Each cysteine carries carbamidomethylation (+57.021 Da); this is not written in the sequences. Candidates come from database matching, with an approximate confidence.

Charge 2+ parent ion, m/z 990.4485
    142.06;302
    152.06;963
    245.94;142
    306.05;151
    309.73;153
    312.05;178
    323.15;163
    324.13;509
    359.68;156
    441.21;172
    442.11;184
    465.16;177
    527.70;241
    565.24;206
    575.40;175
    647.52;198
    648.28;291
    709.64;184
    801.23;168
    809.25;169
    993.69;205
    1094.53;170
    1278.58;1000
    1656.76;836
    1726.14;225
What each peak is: {"y(13)": 1656.76, "b(3) +GHE": 324.13}
Proposed peptides:
1) GHEPLCHHIQNYGFDR (low, 60%)
Measured neutral mass: 1978.882 Da

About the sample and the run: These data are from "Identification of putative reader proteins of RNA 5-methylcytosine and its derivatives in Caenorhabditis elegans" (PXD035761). The sample comes from Caenorhabditis elegans. Cleaved with trypsin. The experiment used Q Exactive as its mass spectrometer. Peaks come from MaxQuant's processed lists, in which most multiply charged fragments are given as 1+.